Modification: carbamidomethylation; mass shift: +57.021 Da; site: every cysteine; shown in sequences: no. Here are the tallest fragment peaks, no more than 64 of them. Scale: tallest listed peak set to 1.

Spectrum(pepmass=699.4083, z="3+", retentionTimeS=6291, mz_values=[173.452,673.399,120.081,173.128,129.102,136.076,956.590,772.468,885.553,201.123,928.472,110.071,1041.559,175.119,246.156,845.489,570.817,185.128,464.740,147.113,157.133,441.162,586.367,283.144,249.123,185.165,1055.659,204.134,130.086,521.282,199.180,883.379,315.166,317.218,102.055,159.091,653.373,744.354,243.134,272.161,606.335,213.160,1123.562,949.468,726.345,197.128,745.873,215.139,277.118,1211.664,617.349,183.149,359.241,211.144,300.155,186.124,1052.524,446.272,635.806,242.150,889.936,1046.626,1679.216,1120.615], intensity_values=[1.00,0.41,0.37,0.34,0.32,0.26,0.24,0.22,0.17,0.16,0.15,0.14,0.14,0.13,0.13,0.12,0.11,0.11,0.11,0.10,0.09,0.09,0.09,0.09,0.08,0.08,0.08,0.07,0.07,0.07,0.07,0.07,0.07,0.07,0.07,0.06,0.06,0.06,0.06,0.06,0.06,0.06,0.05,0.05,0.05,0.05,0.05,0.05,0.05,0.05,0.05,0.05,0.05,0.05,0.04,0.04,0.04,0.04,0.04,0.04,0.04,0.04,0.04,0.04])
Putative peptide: EGKTEQALALVALVSNILAR (confident, 99%)
Elemental formula: C92H162N26O29 | Monoisotopic mass: 2095.2001 Da | Error: +1.4 ppm | Explained intensity: 33% | Cleavages seen: 12 of 19 | Protein's organism: Sulfurospirillum multivorans | Precursor neutral mass: 2095.203 Da | Residues whose order the peaks leave open: E1-K3, T4-A7, L8-A9, N16-I17
Assigned peaks: {"y1": 175.119, "y2": 246.156, "y3": 359.241, "y5": 586.367, "y6": 673.399, "y7": 772.468, "y8": 885.553, "y9": 956.590, "y10": 1055.659, "b3": 315.166, "b7": 744.354, "b9": 928.472, "b9^2": 464.740, "b10": 1041.559, "b10^2": 521.282, "b11^2": 570.817, "b12": 1211.664, "b12^2": 606.335, "b7-H2O": 726.345, "a1": 102.055}

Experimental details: The study's record names Sulfurospirillum multivorans and Sulfurospirillum cavolei NBRC 109482. Conditions of this sample: material: cells; extract: crude extract, short SDS gel cleanup. Enzyme used for proteolysis: trypsin. MS2 spectra: HCD, acquired on Orbitrap Fusion.